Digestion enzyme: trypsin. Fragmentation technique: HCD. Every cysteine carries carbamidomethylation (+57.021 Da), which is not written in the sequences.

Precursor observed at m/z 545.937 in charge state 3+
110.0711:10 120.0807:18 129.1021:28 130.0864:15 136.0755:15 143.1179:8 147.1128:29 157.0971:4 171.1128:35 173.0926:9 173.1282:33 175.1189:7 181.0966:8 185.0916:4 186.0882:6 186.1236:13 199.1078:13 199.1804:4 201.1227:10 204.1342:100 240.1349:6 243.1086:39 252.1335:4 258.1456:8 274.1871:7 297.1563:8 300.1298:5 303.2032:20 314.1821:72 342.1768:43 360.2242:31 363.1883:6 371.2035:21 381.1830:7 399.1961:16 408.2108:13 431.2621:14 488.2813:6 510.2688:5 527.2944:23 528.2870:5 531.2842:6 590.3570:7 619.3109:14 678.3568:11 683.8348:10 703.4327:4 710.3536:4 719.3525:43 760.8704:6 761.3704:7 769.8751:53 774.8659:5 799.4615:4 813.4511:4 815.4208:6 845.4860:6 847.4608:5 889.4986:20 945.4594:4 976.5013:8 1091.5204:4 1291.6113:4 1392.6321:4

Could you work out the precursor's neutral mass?
1634.789 Da, calculated as (m/z − 1.00728) × 3.

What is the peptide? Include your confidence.
#1 PTAEFQDRISGASEK [99%]

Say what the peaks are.
y14 2+ = 769.8751 | y13 2+ = 719.3525 | a2 = 171.1128 | y1 = 147.1128 | y1-H2O = 129.1021 | immonium F = 120.0807 | y1-NH3 = 130.0864 | y11 2+ = 619.3109 | b2 = 199.1078 | y12 2+ = 683.8348 | y3-H2O 2+ = 173.0926 | y2-H2O = 258.1456 | b2-H2O = 181.0966 | y14-NH3 2+ = 761.3704 | y14-H2O 2+ = 760.8704 | y3 = 363.1883 | y8 = 847.4608 | y13-H2O 2+ = 710.3536 | b3-H2O = 252.1335

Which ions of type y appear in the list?
y1, y3, y8, y11, y12, y13 and y14.

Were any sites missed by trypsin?
Missed after R8; count 1.

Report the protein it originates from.
Glutamate dehydrogenase 1, mitochondrial (GLUD1, P00367, Homo sapiens), residues 489 to 503 (other genes whose proteins hold it: 1).